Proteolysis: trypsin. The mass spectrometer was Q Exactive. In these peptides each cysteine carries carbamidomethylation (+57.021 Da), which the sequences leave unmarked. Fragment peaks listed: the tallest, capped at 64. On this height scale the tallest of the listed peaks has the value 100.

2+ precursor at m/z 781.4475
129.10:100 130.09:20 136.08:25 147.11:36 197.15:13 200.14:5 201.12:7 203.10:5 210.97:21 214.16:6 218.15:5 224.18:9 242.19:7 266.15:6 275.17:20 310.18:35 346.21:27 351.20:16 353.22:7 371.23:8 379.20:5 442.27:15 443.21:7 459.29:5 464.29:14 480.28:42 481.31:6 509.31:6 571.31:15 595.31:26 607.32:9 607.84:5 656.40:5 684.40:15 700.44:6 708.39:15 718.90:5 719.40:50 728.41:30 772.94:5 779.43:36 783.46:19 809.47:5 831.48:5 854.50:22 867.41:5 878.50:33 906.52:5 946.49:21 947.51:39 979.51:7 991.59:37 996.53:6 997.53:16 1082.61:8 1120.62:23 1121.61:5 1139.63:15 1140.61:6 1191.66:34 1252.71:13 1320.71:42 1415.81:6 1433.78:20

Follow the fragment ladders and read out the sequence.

From precursor m/z 781.4475 and charge 2+, the neutral mass comes to 1560.880 Da.

y ladder, read from the C-terminal end, beginning with water plus a proton (19.018):
y1 147.11: +128.09 = K
y2 310.18: +163.07 = Y
y4 480.28: +170.10 = a gap that may be A + V, or G + L/I (this step gives no order)
y5 595.31: +115.03 = D
y6 708.39: +113.08 = L/I
y7 779.43: +71.04 = A
y8 878.50: +99.07 = V
y9 991.59: +113.09 = L/I
y10 1120.62: +129.03 = E
y11 1191.66: +71.04 = A
y12 1320.71: +129.05 = E
y13 1433.78: +113.07 = L/I
Spacing between the final y ion and MH+: 128.11 = K

b series (read from the N-terminus; start 1.007, a proton):
b2 242.19: +241.18 = a gap that may be K + L/I (this step gives no order)
b3 371.23: +129.04 = E
b4 442.27: +71.04 = A
b5 571.31: +129.04 = E
b6 684.40: +113.09 = L/I
b7 783.46: +99.06 = V
b8 854.50: +71.04 = A
b10 1082.61: +228.11 = a gap that may be D + L/I, or E + V, or M + P (this step gives no order)
b11 1139.63: +57.02 = G
b12 1252.71: +113.08 = L/I
Last b -> MH+ - H2O (whole peptide): 291.17 = a gap that may be K + Y (this step gives no order)

Record: peptide KLEAELVAIDGLYK, matched; mass 1560.876 Da, calculated. The mass differences alone cannot distinguish L from I.

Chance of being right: 99%
Peaks accounted for: 129.10 -> y(1)-H2O | 1320.71 -> y(12) | 480.28 -> y(4) | 991.59 -> y(9) | 147.11 -> y(1) | 779.43 -> y(7) | 310.18 -> y(2) | 1191.66 -> y(11) | 878.50 -> y(8) | 595.31 -> y(5) | 136.08 -> immonium Y | 1120.62 -> y(10) | 854.50 -> b(8) | 130.09 -> y(1)-NH3 | 1433.78 -> y(13) | 783.46 -> b(7) | 684.40 -> b(6) | 442.27 -> b(4) | 708.39 -> y(6) | 1139.63 -> b(11) | 571.31 -> b(5) | 1252.71 -> b(12) | 224.18 -> b(2)-H2O | 1082.61 -> b(10) | 371.23 -> b(3) | 242.19 -> b(2) | 353.22 -> b(3)-H2O | 443.21 -> internal LEAE | 772.94 -> precursor-NH3++ | 656.40 -> a(6) | 1121.61 -> b(11)-H2O